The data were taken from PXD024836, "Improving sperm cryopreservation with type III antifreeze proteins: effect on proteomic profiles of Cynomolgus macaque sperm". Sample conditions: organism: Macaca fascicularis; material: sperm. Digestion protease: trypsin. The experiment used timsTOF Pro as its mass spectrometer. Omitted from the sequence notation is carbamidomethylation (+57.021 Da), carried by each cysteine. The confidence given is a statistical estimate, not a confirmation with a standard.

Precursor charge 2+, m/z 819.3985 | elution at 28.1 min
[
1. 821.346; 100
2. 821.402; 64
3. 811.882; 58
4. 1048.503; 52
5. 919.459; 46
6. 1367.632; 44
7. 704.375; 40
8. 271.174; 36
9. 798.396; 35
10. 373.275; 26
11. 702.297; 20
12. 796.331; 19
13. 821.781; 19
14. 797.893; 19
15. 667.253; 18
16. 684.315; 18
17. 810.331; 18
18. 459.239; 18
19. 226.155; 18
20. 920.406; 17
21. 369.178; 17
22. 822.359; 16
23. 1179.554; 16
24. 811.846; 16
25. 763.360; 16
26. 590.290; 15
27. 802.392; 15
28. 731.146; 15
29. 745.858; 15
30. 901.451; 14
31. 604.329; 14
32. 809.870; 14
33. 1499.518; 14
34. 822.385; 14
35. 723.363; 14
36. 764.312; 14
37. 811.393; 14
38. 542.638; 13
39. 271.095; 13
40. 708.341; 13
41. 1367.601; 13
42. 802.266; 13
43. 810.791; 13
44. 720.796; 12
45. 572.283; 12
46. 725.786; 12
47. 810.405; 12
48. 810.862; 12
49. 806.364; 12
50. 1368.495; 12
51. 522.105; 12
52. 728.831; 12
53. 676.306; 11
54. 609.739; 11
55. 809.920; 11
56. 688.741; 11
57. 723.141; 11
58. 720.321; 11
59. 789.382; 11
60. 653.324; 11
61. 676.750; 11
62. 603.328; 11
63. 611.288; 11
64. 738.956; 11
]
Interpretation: K[+43.0058]VTSMESQTDDIIK, 90%
Modifications: carbamylation on K1
Chemical formula: C67H116N18O27S
Error: -9.4 ppm
Measured neutral mass: 1636.782 Da
Order taken from the database: K1-V2, T3-S4, I12-K14
Explained peaks: 1048.503 = y9 | 919.459 = y8 | 1367.632 = y12 | 704.375 = y6 | 271.174 = b2 | 373.275 = y3 | 702.297 = b6-NH3 | 684.315 = y12²⁺ | 1179.554 = y10 | 590.290 = b5 | 901.451 = y8-H2O | 572.283 = b5-H2O | 806.364 = b7 | 603.328 = y5